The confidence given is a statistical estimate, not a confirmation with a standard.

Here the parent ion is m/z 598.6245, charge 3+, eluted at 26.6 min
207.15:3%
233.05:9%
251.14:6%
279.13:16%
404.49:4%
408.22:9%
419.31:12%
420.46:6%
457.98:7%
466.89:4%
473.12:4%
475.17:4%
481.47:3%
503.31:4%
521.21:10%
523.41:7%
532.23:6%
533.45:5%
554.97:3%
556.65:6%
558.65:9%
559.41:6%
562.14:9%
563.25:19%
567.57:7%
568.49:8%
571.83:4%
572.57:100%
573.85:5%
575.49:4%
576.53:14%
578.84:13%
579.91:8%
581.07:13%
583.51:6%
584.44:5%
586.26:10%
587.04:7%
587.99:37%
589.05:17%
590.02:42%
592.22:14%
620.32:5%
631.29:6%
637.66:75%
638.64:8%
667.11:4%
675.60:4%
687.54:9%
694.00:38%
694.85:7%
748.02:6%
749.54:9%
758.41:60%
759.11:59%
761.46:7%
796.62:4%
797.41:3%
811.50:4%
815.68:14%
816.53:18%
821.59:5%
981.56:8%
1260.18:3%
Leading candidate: YDELVEIEQADGEKR
Conf.: near certain, 99%
Next best: n/a
Calculated mass: 1792.8479 Da
Precursor error: +2.1 ppm
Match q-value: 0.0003
Observed mass: 1792.852 Da
Order not fixed by the main ion series: Y1-D2, E8-R15
Peak annotations:
a(2) 251.14
b(2) 279.13
b(3) 408.22
y(8)++ 466.89
b(4)-H2O 503.31
b(4) 521.21
y(9)++ 523.41
y(10)-H2O++ 578.84
y(5)-H2O 586.26
y(10)++ 587.99
b(5) 620.32
y(11)++ 637.66
y(12)++ 694.00
b(6) or y(13)-H2O++ 749.54
y(13)++ 758.41

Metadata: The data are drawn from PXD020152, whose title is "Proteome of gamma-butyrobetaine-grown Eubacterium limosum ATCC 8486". The sample was sourced from Eubacterium limosum. The sample: strain: ATCC 8486; genome: CP019962.1; material: cells; treatment: gamma-butyrobetaine as growth substrate; dose: 50 mM; medium: defined anaerobic low salt medium. The proteins underwent trypsin digestion. The spectra were recorded on Orbitrap Fusion. Fragment masses are of low resolution, good to about 0.5 m/z.